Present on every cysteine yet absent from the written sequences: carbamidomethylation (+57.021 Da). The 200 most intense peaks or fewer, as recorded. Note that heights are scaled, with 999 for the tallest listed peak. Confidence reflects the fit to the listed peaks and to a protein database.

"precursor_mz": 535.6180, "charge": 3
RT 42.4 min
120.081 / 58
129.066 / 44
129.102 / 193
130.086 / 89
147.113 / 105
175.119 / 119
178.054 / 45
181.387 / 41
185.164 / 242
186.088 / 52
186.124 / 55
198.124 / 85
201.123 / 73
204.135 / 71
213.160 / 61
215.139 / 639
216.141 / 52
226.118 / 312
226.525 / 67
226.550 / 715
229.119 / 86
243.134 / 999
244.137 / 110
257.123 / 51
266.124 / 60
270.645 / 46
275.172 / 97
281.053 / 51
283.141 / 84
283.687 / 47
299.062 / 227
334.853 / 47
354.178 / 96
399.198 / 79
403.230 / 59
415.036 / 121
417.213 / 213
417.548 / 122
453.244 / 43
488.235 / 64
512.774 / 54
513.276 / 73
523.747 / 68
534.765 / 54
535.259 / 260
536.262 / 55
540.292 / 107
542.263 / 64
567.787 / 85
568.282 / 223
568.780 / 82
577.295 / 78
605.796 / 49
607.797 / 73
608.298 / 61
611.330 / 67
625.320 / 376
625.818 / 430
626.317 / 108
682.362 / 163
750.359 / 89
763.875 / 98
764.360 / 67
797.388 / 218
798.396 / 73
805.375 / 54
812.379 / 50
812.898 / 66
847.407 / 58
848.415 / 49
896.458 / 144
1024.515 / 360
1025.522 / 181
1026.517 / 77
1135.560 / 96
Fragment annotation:
mz,ion
147.113,y1
204.135,y2
275.172,y3
403.230,y4
540.292,y5
270.645,y5^2
611.330,y6
682.362,y7
797.388,y8
399.198,y8^2
896.458,y9
1024.515,y11
625.320,y13^2
417.213,y13^3
243.134,b2
129.102,y1-H2O
130.086,y1-NH3
186.124,y2-H2O
1135.560,y12-NH3
567.787,y12-H2O^2
568.282,y12-NH3^2
215.139,a2
129.066,GA internal
186.088,QG internal
198.124,PQ-CO internal
226.118,PQ internal
257.123,QGA internal
266.124,HQ internal
283.141,PQG internal
354.178,PQGA internal
453.244,PQGAV internal
216.141,a2 M+1
244.137,b2 M+1
417.548,y13^3 M+1
568.780,y12-NH3^2 M+1
625.818,y13^2 M+1
626.317,y13^2 M+2
798.396,y8 M+1
1025.522,y11 M+1
1026.517,y11 M+2
Proposed sequence: LELPQGAVDAAHQAGK (0.99)
Theoretical neutral mass: 1603.8318 Da; Precursor mass error: +0.2 ppm; Explained intensity: 65%; Bonds covered: 12 of 15; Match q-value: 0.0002; Measured neutral mass: 1603.832 Da; Order not fixed by the main ion series: L1-E2, P4-Q5, G6-A7

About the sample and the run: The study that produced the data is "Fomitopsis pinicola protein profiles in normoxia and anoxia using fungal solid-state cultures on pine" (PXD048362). Biological source: Fomitopsis pinicola. Proteolytic enzyme: trypsin. The instrument used was Orbitrap Exploris 480.